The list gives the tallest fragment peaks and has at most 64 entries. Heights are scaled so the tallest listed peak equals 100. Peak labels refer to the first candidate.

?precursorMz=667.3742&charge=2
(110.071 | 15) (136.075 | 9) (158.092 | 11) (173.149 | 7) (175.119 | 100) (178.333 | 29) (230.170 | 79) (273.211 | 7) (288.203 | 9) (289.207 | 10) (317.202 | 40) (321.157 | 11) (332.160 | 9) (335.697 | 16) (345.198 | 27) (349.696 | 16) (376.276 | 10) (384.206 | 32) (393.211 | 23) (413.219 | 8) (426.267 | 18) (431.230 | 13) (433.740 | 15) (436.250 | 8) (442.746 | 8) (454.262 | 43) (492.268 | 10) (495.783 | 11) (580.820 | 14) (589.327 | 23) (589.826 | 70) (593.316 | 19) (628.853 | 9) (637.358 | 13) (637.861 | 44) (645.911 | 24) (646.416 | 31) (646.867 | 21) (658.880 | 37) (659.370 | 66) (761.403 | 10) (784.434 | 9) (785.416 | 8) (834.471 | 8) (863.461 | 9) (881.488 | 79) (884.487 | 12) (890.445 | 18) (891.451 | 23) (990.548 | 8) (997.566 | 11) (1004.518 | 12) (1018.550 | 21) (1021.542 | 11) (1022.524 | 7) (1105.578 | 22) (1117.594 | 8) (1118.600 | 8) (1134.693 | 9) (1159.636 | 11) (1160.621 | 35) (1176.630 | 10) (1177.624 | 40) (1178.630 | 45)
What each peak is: [(175.119, "y(1) +R"), (345.198, "b(1) +[+229.1629]-D"), (492.268, "b(2) +F"), (593.316, "b(3) +T"), (761.403, "b(5) +PA"), (890.445, "b(6) +E"), (1159.636, "b(8) +LR"), (158.092, "y(1)-NH3"), (317.202, "a(1)"), (230.170, "tag ion")]
Peptide: [+229.1629]-DFTPAELRR (almost certain)
Modifications: a TMT 6/10/11-plex tag on the N-terminus
Mass error: -1.1 ppm
Backbone bonds with an ion: 6 of 8
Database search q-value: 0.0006
Protein: Membrane-associated progesterone receptor component 1 (PGRMC1, O00264)
Organism: Homo sapiens
Order taken from the database: P4-A5, L7-R8

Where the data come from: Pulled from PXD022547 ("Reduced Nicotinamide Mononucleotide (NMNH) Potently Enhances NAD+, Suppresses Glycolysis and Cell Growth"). In terms of species, the sample is from Homo sapiens. Conditions of this sample: material: cultured cells. Protease used: trypsin. Which instrument and fragmentation? Orbitrap Fusion Lumos and HCD.